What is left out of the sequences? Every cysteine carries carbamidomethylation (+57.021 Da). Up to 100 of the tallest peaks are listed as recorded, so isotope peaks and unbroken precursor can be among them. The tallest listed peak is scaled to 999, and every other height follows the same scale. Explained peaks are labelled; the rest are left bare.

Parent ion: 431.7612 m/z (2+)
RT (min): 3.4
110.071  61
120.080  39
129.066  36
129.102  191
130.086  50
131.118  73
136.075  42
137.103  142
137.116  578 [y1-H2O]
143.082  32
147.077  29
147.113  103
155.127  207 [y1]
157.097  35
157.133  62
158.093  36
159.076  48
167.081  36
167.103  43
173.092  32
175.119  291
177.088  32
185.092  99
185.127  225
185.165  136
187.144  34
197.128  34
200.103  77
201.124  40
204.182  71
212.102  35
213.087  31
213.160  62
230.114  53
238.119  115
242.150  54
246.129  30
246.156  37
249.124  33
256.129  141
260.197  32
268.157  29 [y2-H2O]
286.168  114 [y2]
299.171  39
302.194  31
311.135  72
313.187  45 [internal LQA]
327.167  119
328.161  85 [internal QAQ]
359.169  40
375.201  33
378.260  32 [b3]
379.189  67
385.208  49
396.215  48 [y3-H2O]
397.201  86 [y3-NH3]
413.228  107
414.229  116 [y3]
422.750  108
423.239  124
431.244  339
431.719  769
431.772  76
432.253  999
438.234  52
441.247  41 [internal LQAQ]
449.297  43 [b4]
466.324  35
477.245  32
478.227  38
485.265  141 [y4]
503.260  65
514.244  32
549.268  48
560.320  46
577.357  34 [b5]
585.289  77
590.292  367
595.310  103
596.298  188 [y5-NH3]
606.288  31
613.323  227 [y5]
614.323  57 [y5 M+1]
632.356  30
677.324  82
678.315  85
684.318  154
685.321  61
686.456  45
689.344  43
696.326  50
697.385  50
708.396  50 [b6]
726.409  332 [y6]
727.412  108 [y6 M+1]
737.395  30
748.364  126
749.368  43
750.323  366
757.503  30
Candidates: {"K(+8.01)LQAQMK(+8.01)": "confident, 99%"}
Modifications: a heavy SILAC label on K1 and a heavy SILAC label on K7; Molecular formula: C24[13C]12H67N7[15N]4O10S; Calculated monoisotopic mass: 861.5077 Da; Precursor mass error: +0.2 ppm; Share of listed intensity explained: 25%; Cleavages seen: 6 of 6; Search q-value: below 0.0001

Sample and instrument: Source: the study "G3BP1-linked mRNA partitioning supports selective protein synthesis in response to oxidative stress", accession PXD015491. Origin (species): Homo sapiens. The digest was prepared with trypsin. Which instrument and fragmentation? Orbitrap Fusion Lumos and HCD.